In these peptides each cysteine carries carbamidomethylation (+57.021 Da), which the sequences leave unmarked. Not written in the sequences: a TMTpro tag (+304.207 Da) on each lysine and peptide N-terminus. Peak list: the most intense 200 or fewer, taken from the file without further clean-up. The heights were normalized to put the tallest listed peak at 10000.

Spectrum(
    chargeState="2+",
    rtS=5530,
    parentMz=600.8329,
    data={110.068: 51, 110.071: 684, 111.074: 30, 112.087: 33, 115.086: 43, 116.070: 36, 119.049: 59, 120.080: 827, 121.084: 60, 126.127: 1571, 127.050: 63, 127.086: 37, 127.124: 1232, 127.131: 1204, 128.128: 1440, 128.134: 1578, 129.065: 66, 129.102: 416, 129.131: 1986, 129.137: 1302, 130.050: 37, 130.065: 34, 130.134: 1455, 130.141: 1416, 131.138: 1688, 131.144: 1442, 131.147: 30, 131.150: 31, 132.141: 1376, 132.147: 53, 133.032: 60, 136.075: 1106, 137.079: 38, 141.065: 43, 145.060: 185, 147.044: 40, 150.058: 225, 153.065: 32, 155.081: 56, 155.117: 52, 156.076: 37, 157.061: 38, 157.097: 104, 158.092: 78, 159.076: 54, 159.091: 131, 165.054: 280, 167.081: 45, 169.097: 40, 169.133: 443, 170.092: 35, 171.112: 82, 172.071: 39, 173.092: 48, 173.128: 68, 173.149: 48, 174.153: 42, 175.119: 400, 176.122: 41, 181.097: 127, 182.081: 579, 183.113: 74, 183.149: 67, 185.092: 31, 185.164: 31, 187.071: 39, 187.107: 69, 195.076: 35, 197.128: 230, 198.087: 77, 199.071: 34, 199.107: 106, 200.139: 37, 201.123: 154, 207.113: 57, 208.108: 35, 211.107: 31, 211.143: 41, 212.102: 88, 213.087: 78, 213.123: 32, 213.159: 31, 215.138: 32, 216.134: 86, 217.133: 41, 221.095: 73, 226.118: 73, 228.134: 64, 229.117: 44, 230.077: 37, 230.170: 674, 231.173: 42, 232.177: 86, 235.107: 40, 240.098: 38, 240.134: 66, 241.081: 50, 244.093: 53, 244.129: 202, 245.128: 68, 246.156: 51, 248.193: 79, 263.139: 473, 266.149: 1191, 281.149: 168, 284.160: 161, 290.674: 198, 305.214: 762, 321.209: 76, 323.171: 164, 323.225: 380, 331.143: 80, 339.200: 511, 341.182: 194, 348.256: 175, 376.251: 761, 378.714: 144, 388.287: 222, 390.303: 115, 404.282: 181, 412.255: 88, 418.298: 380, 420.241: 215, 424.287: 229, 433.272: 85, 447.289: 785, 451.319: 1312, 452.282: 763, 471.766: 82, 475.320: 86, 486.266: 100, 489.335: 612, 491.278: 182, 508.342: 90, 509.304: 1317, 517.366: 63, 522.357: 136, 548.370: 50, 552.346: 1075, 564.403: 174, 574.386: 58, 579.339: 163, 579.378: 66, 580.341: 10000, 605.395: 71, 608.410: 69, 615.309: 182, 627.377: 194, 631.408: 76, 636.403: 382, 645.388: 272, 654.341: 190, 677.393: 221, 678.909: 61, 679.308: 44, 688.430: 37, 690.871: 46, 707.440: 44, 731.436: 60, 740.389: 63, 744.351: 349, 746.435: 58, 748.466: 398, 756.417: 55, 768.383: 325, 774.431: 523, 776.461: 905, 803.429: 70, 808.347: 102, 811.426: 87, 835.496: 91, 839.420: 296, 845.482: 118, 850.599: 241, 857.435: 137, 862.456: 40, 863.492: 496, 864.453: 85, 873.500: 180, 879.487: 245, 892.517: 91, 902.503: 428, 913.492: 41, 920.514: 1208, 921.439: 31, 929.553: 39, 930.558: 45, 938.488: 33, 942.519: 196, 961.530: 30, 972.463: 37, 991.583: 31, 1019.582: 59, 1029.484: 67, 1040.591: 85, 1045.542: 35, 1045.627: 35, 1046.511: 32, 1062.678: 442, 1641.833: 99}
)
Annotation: 120.080 [Imm-F]; 121.084 [Imm-F iso1]; 126.127 [reporter ion]; 127.050 [internal-SG-H2O]; 127.124 [reporter ion]; 127.131 [reporter ion]; 128.128 [reporter ion]; 128.134 [reporter ion]; 129.065 [internal-GA]; 129.102 [internal-GV-CO]; 129.131 [reporter ion]; 129.137 [reporter ion]; 130.134 [reporter ion]; 130.141 [reporter ion]; 131.138 [reporter ion]; 131.144 [reporter ion]; 131.147 [reporter ion]; 131.150 [reporter ion]; 132.141 [reporter ion]; 132.147 [reporter ion]; 136.075 [Imm-Y]; 137.079 [Imm-Y iso1]; 145.060 [internal-SG]; 157.097 [internal-GV]; 169.097 [internal-AP]; 169.133 [internal-PV-CO]; 182.081 [y1]; 187.107 [internal-VS]; 197.128 [internal-PV]; 226.118 [internal-GAP]; 244.129 [internal-VSG]; 263.139 [y2-H2O]; 266.149 [internal-PVS-H2O]; 281.149 [y2]; 284.160 [internal-PVS]; 305.214 [cleaved tag]; 341.182 [internal-PVSG]; 424.287 [a1]; 452.282 [b1]; 509.304 [b2]; 552.346 [a3]; 580.341 [b3]; 677.393 [b4]; 748.466 [a5]; 776.461 [b5]; 835.496 [a6]; 845.482 [b6-H2O]; 863.492 [b6]; 892.517 [a7]; 902.503 [b7-H2O]; 920.514 [b7]; 991.583 [a8]; 1019.582 [b8]
Putative peptide: FGAPVSGVY [confident]
Modified residues: only the fixed ones | Theoretical neutral mass: 1199.6511 Da | Precursor mass error: +0.1 ppm | Bond coverage: 8 of 8 | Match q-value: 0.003 | From protein: Complement C1q tumor necrosis factor-related protein 3 (C1qtnf3, Q9ES30) | Protein positions: 155-163 | Species: Mus musculus | Observed mass: 1199.651 Da | Peptide ends: one end was not made by the enzyme

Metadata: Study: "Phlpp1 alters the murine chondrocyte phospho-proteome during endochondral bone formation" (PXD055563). Species sampled: Mus musculus. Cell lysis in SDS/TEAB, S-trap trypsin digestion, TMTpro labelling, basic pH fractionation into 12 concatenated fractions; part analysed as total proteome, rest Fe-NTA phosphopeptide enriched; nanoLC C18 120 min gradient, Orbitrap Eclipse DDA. Experimental condition: material: chondrocytes; extract: total protein (unenriched); fraction: 10. The protease used was trypsin.